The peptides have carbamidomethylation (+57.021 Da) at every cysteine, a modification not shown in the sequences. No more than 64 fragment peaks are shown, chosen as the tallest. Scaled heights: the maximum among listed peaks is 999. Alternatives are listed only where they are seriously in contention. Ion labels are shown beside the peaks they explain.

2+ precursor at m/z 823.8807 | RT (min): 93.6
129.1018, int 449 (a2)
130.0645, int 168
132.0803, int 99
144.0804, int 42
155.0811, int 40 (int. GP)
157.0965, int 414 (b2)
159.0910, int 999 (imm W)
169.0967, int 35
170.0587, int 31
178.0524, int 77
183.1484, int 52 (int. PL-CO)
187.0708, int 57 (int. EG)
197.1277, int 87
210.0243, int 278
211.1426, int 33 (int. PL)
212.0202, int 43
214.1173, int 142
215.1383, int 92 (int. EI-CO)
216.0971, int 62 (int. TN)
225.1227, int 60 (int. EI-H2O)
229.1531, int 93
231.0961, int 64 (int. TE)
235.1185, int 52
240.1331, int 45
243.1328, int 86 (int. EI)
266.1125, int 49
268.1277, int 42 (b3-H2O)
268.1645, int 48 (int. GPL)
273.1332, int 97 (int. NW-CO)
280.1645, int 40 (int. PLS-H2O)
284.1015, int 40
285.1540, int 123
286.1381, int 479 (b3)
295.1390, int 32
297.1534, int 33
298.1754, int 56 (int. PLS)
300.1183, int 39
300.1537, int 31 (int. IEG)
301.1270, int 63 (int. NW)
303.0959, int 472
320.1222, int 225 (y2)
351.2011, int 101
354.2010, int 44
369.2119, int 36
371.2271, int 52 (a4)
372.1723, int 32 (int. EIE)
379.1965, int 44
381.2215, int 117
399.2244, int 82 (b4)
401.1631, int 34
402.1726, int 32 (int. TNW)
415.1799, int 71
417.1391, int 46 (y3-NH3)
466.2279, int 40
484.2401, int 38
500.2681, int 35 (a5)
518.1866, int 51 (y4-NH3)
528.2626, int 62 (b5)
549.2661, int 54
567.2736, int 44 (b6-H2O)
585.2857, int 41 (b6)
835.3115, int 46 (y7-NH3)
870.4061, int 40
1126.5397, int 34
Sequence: GVEIEGPLSTETNWD, 0.85
PTMs: none | Elemental formula: C71H107N17O28 | Precursor mass error: -0.2 ppm | Explained intensity: 60% | Bonds covered: 6 of 14 | Protein match: Proteasome subunit beta type-4 (PSMB4, P28070) | Organism: Homo sapiens | Precursor neutral mass: 1645.747 Da | Cleavage: one end was not made by the enzyme

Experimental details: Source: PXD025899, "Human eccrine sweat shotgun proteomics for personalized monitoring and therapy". Sample source (organism): Homo sapiens. Sample conditions: run type: pooled QC. Cleaved with trypsin. Data were collected with HCD fragmentation on Q Exactive Plus.